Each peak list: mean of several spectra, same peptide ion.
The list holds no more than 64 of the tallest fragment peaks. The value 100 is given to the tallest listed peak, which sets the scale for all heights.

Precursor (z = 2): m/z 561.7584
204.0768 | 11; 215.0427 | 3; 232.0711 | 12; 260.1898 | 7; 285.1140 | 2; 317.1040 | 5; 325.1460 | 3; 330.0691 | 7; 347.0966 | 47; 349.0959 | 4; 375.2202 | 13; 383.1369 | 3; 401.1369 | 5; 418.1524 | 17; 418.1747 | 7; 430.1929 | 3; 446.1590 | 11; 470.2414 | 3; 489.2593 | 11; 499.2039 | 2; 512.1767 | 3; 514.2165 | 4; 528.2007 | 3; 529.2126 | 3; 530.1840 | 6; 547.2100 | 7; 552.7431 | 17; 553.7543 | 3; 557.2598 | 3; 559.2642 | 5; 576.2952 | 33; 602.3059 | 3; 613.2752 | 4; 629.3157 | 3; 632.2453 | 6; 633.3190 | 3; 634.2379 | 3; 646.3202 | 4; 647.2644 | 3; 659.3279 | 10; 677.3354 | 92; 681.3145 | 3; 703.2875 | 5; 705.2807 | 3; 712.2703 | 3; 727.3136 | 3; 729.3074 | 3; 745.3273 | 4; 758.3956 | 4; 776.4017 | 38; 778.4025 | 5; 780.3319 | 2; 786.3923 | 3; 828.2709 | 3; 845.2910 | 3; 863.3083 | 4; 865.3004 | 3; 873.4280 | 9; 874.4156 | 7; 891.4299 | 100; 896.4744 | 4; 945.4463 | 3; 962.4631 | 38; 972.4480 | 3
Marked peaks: 260.1898 y_2 | 375.2202 y_3 | 489.2593 y_4 | 576.2952 y_5 | 677.3354 y_6 | 776.4017 y_7 | 891.4299 y_8 | 962.4631 y_9 | 232.0711 b_2 | 347.0966 b_3 | 446.1590 b_4 | 547.2100 b_5 | 634.2379 b_6 | 863.3083 b_8 | 559.2642 y_5-NH3 | 659.3279 y_6-H2O | 758.3956 y_7-H2O | 873.4280 y_8-H2O | 945.4463 y_9-NH3 | 845.2910 b_8-H2O | 204.0768 a_2 | 418.1747 a_4 | 552.7431 prec-H2O++ | 317.1040 SND internal | 418.1524 TSND internal | 430.1929 SNDL internal
Assignment: C[Carbamidomethyl]ADVTSNDLK
Posterior probability: 0.99
Monoisotopic mass: 1121.5023 Da
Residues whose order the peaks leave open: L9-K10

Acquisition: Biological source: Zea mays. The fragmentation method was CID.